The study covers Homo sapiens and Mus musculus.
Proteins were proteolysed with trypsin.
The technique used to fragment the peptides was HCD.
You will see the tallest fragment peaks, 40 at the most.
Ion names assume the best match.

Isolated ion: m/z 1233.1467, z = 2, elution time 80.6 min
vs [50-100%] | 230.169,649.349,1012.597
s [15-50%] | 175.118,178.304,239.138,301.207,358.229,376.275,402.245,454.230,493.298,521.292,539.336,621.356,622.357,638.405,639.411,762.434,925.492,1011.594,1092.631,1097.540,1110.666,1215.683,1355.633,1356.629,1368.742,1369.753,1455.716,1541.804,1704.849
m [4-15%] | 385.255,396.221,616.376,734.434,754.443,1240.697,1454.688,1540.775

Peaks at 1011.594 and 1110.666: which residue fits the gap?
Peak-to-peak difference 99.072; matches valine (V), residue mass 99.068.

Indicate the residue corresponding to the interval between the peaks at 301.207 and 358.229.
Delta = 57.022; match: glycine (G) (residue mass 57.021).

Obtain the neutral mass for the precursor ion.
2464.279 Da, from (m/z − 1.00728) × 2.

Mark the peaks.
y1 +R: 175.12
y4 +GIG: 402.25
y6 +IT: 616.38
y11: 1011.59
y12 +V: 1110.67
y14 +EE: 1368.74
y16 +GD: 1540.78
b1 +(+229.16)-A: 301.21
b2 +G: 358.23
b3 +Y: 521.29
b4 +Q: 649.35
b5 +L: 762.43
b6 +Y: 925.49
b8 +GD: 1097.54
b10 +EE: 1355.63
b11 +V: 1454.69
a3: 493.30
a4: 621.36
a5: 734.43
int(PAGGI): 396.22
cleaved tag: 230.17
y11 isotope: 1012.60
b10 isotope: 1356.63
y14 isotope: 1369.75

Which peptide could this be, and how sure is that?
(+229.16)-AGYQLYGDEEVPAGGIITGIGR (0.99)

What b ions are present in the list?
b1, b2, b3, b4, b5, b6, b8, b10 and b11.